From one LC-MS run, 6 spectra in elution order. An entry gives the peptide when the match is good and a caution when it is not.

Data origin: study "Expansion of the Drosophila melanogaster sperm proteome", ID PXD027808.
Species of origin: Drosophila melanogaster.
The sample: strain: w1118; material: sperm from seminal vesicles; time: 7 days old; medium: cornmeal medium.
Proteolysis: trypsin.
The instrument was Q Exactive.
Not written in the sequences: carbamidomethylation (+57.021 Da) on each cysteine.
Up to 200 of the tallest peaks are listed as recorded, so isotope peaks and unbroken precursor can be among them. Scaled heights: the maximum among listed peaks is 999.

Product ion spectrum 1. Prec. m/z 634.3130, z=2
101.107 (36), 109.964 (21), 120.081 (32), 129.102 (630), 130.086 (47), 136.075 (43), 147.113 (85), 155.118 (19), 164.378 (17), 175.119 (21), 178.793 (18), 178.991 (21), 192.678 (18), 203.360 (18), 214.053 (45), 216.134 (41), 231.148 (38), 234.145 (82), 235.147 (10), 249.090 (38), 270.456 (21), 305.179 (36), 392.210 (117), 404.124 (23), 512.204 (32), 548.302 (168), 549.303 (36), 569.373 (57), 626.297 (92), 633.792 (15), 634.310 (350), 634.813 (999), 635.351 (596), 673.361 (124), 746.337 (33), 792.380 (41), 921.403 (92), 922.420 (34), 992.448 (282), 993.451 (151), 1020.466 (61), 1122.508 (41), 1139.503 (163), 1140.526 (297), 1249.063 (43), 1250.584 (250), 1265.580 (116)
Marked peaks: 101.11 a_1; 120.08 Imm-F; 129.10 y_1-H2O; 130.09 y_1-NH3; 147.11 y_1; 216.13 y_2-H2O; 234.15 y_2; 235.15 y_2 isotope; 305.18 y_3; 392.21 y_4; 548.30 y_6; 549.30 y_6 isotope; 634.31 precursor^2; 792.38 y_8; 921.40 y_9; 992.45 y_10; 993.45 y_10 isotope; 1122.51 y_11-NH3; 1139.50 y_11
Potential peptides:
* KFAEEDGVSASK, probability 0.99
Chemical formula: C54H86N14O21
Monoisotopic mass: 1266.6092 Da
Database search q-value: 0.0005

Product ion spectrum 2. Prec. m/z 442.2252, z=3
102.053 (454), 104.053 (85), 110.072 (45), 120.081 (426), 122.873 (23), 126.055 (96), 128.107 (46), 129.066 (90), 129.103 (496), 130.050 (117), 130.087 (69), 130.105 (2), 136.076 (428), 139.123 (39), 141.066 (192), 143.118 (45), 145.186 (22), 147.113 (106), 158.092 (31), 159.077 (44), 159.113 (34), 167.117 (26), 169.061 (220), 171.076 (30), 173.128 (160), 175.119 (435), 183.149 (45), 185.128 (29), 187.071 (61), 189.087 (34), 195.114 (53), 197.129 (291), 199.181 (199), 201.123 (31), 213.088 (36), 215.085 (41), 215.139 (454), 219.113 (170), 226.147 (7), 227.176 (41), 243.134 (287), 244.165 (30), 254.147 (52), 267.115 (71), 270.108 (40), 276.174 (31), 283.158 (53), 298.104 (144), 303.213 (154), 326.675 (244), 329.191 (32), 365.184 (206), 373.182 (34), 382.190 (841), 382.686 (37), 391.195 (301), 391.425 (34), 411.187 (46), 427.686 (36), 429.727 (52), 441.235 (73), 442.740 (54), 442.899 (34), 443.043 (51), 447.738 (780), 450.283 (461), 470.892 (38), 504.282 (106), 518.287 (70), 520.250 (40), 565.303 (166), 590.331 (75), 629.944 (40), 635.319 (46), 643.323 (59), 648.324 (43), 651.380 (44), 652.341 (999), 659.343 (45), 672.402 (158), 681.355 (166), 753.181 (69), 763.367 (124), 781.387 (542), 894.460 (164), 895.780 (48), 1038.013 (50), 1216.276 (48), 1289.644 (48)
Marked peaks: 104.05 Imm-M; 129.10 y_1-H2O; 130.09 y_1-NH3; 130.11 y_1-H2O isotope; 147.11 y_1; 171.08 b_2-H2O; 189.09 b_2; 303.21 y_2; 447.74 y_7^2; 504.28 y_8^2; 894.46 y_7
Potential peptides:
* TSELMISEMRK, probability 0.75
* TSELIMSEMRK, probability 0.15

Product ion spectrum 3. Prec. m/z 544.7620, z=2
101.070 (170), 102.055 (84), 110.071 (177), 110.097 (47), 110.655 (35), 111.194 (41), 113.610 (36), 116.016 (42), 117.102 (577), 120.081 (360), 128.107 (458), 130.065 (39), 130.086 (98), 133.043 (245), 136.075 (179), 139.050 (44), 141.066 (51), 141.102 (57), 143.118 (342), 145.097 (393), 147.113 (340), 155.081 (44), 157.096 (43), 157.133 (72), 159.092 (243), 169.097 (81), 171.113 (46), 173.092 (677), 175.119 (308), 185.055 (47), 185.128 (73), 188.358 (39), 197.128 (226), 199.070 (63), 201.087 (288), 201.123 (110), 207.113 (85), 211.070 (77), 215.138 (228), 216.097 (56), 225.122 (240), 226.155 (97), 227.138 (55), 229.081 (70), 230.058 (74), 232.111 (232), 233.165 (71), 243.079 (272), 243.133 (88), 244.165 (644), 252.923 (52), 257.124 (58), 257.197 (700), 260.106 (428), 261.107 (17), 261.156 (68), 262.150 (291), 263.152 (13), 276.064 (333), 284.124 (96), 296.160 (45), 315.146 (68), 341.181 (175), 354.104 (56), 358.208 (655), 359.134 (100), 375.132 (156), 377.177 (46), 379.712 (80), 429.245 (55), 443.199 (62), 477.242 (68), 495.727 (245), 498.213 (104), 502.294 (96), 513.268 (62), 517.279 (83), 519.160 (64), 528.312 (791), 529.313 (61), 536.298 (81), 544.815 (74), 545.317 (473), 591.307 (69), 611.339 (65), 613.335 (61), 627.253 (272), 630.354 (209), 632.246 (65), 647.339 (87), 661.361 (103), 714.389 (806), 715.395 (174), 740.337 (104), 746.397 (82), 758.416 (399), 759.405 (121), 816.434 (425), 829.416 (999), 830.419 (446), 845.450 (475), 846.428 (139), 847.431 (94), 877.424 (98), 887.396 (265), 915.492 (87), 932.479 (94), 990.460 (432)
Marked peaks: 130.09 y_1-NH3; 133.04 Imm-C(cam); 147.11 y_1; 159.09 Imm-W; 226.16 y_2-H2O; 227.14 y_2-NH3; 232.11 a_2; 244.17 y_2; 260.11 b_2; 261.11 b_2 isotope; 341.18 y_3-NH3; 358.21 y_3; 359.13 int. DWG; 375.13 b_3; 528.31 y_5; 529.31 y_5 isotope; 714.39 y_6; 715.40 y_6 isotope; 829.42 y_7; 830.42 y_7 isotope
Potential peptides:
* VCDWGINPK, probability 0.99
Chemical formula: C48H73N13O14S
Monoisotopic mass: 1087.5121 Da
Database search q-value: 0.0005
Protein's organism: Drosophila melanogaster

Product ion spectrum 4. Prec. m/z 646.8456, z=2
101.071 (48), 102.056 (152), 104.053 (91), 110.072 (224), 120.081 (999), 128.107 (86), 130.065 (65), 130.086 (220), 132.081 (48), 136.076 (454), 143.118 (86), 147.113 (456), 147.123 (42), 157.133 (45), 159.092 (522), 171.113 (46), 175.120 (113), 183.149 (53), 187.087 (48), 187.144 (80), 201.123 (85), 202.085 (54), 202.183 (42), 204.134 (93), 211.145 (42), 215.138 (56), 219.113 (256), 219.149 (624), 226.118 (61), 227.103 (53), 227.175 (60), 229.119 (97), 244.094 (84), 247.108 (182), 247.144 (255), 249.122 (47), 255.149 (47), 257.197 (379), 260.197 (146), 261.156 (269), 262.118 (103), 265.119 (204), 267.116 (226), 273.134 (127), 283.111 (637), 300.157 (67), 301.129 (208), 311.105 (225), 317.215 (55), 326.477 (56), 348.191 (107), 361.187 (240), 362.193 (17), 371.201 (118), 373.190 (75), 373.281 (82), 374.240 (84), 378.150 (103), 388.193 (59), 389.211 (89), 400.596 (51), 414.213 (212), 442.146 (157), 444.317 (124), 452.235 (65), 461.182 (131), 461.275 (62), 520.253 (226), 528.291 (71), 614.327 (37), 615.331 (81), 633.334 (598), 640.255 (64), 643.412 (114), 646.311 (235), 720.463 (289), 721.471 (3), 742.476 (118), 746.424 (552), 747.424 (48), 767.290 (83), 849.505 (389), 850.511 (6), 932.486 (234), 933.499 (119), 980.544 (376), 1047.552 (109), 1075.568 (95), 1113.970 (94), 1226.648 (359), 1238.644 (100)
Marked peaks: 101.07 Imm-Q; 104.05 Imm-M; 120.08 Imm-F; 130.09 y_1-NH3; 147.11 y_1; 159.09 Imm-W; 219.15 a_2; 247.14 b_2; 261.16 y_2; 361.19 b_3; 362.19 b_3 isotope; 371.20 y_3-H2O; 373.19 int. LMQ; 389.21 y_3; 414.21 int. NWI; 520.25 y_4; 633.33 y_5; 746.42 y_6; 747.42 y_6 isotope; 932.49 y_7
Potential peptides:
* VFNWILMQNK, probability 0.99
Chemical formula: C61H93N15O14S
Monoisotopic mass: 1291.6747 Da
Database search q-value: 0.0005
Protein's organism: Drosophila melanogaster

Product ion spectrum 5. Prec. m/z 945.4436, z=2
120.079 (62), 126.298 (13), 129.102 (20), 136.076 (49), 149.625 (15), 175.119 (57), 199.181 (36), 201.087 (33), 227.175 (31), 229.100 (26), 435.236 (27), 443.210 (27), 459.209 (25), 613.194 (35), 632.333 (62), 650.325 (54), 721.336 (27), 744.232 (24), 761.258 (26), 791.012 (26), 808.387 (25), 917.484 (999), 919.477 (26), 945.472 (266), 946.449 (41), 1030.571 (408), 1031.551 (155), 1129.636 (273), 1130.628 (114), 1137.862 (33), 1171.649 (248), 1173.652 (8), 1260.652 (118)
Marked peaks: 136.08 Imm-Y; 175.12 y_1; 229.10 int. PM; 435.24 y_3; 459.21 int. PMMV; 613.19 b_6-NH3; 650.33 y_6; 744.23 b_7-NH3; 761.26 b_7; 917.48 y_9; 1030.57 y_10; 1129.64 y_11
Potential peptides:
* DNDGPMMVLPAVSGAPYR, probability 0.90
Chemical formula: C81H128N22O26S2
Monoisotopic mass: 1888.8812 Da
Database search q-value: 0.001
Protein's organism: Drosophila melanogaster

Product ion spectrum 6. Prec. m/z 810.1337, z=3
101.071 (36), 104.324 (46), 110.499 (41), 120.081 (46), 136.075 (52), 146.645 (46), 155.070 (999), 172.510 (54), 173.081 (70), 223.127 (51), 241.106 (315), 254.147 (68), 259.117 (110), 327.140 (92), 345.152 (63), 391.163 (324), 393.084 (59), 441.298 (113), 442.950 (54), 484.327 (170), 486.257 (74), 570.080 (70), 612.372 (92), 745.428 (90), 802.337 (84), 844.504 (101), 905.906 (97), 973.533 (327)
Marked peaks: 120.08 Imm-F; 254.15 b_3-H2O; 484.33 y_4; 612.37 b_6; 745.43 y_6; 844.50 y_7; 973.53 y_8
Potential peptides:
* VTAILNLLGSVSTSVEVNFPIVR, probability 0.60